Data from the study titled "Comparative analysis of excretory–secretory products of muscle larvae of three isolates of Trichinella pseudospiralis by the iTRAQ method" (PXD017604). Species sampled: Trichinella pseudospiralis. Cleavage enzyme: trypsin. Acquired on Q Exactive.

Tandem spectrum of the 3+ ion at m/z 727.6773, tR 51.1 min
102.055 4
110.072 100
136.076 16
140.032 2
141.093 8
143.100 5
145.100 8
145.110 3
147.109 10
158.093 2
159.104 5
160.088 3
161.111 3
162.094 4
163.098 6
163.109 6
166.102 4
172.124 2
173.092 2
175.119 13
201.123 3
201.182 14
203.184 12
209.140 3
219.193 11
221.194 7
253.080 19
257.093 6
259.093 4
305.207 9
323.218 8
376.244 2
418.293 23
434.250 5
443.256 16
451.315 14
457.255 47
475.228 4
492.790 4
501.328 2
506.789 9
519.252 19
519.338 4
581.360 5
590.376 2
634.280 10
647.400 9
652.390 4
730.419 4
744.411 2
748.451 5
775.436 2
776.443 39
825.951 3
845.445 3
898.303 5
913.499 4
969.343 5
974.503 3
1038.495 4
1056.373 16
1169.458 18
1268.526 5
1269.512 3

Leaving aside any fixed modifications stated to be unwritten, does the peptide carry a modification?
Yes - an iTRAQ 8-plex tag on the N-terminus and methylthio (MMTS) blocking on C11.

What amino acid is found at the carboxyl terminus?
That is arginine (R).

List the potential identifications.
[+304.2054]-LTAGEHVLSAC[+45.9877]DDAGSER
Confidence: almost certain, 99%
Alternative assignments: none close

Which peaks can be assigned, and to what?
{"Imm-H": 110.072, "b6++": 457.255, "b5": 776.443, "b1": 418.293, "y5": 519.252, "y11": 1169.458, "y10": 1056.373, "y1": 175.119, "y6": 634.280, "b7++": 506.789, "b4": 647.400, "a5": 748.451, "y8": 898.303, "y9": 969.343, "y12": 1268.526, "b6": 913.499, "b2": 519.338, "Imm-E": 102.055, "int LS": 201.123, "y1-NH3": 158.093, "b2-H2O": 501.328, "int TA": 173.092, "b3": 590.376}

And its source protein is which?
Splicing factor 3B subunit 3 (sf3b3, A0A0V1JI99), residues 2267 to 2284; the same sequence is also encoded elsewhere (other genes: 1).

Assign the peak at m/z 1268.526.
The ion at m/z 1268.526 is y12, corresponding to the last 12 residues (VLSACDDAGSER), charge 1+.